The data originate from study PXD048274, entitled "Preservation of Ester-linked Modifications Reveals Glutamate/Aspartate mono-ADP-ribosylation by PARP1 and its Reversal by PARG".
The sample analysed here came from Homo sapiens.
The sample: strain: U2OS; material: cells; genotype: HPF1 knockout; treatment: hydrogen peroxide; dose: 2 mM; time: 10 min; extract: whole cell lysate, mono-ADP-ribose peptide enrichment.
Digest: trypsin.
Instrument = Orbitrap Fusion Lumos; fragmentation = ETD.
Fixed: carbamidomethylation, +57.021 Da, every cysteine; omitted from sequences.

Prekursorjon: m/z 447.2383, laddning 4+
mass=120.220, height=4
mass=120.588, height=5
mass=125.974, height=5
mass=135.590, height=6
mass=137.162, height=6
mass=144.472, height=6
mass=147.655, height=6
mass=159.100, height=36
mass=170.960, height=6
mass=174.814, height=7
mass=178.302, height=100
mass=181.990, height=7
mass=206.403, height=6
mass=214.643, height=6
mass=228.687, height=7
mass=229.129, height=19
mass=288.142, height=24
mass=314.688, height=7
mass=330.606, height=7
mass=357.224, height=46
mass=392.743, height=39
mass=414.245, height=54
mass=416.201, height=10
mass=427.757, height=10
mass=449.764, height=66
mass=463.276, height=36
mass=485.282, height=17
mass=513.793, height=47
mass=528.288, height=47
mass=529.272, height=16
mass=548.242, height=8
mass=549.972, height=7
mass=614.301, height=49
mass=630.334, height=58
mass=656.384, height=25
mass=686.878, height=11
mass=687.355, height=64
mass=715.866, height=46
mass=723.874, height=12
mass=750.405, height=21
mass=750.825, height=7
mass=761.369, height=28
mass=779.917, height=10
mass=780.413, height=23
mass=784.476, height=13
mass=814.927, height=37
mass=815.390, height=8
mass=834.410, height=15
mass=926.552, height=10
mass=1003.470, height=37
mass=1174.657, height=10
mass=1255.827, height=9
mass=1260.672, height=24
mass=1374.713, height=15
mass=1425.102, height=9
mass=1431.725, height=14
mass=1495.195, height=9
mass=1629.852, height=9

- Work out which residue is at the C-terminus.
  R, that is, arginine.

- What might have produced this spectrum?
  NPKGNKKNAGFTPQER
Est. probability: 99%

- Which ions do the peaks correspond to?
  159.100 [z1]; 229.129 [c2]; 288.142 [z2]; 357.224 [c3]; 392.743 [c7++]; 414.245 [c4]; 416.201 [z3]; 449.764 [c8++]; 485.282 [c9++]; 513.793 [c10++]; 528.288 [c5]; 529.272 [y4]; 614.301 [z5]; 630.334 [z11++]; 656.384 [c6]; 687.355 [z12++]; 715.866 [z13++]; 750.405 [c14++]; 761.369 [z6]; 779.917 [z14++]; 784.476 [c7]; 814.927 [c15++]; 834.410 [y7]; 1003.470 [z9]; 1260.672 [z11+H]; 1374.713 [z12+H]; 1431.725 [z13+H]

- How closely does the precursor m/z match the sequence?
  The deviation from the calculated m/z of 447.2393 is -2.3 ppm.